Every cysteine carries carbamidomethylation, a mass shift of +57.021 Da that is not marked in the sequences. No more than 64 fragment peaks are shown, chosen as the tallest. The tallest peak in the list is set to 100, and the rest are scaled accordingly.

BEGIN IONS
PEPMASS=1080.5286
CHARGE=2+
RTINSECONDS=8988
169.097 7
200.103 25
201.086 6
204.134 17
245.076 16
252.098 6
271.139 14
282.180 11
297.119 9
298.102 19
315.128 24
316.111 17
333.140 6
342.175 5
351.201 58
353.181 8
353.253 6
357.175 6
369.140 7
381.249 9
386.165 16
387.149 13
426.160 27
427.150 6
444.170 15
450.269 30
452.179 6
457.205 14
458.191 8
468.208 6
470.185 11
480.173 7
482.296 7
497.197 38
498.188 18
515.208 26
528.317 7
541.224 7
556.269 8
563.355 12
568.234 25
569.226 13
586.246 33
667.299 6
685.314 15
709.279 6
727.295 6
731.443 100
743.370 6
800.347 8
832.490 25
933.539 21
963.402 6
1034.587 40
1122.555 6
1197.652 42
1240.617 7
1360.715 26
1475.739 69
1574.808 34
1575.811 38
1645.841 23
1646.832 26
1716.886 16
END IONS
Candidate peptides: {"EDAQAAVDYYTTTPALVFGK": "firm, 99%"}
Modified residues: none; Formula: C98H146N22O33; Theoretical neutral mass: 2159.0423 Da; Precursor error: +0.2 ppm; Intensity explained: 84%; Bond coverage: 16 of 19; Source protein: Matrin-3 (MATR3, P43243); Position in protein: 445-464; Organism: Homo sapiens; Measured neutral mass: 2159.043 Da; Residues the ladder does not order: E1-D2, P14-A15, G19-K20
Ion assignments:
- 731.443: y7
- 1475.739: y13
- 351.201: y3
- 1197.652: y11
- 1034.587: y10
- 1575.811: y14 M+1
- 497.197: b5-H2O
- 1574.808: y14
- 586.246: b6
- 450.269: y4
- 426.160: b4-H2O
- 1360.715: y12
- 515.208: b5
- 1646.832: y15 M+1
- 200.103: internal AQ
- 568.234: b6-H2O
- 832.490: y8
- 315.128: internal DAQ
- 1645.841: y15
- 933.539: y9
- 298.102: b3-H2O
- 204.134: y2
- 316.111: b3
- 386.165: internal DAQA
- 245.076: b2
- 1716.886: y16
- 685.314: b7
- 444.170: b4
- 271.139: internal AQA
- 563.355: y5
- 282.180: internal PAL
- 381.249: internal PALV
- 800.347: b8
- 541.224: internal VDYY
- 528.317: internal PALVF
- 169.097: internal PA
- 963.402: b9
- 357.175: internal AAVD
- 427.150: b4-NH3
- 667.299: b7-H2O
- 342.175: internal AQAA

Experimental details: The sample was taken from Homo sapiens. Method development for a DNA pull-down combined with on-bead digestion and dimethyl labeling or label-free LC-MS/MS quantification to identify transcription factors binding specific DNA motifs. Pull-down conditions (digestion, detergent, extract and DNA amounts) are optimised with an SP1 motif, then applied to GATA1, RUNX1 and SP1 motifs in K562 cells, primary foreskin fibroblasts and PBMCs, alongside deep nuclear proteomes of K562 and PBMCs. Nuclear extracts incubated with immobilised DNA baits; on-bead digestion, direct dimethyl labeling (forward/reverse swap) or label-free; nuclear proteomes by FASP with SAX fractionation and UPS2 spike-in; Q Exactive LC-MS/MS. Sample conditions: strain: K562; treatment: none (nuclear proteome); extract: nuclear extract, FASP digest; method: label-free, SAX fractionation; fraction: SAX pH 3. These are HCD spectra.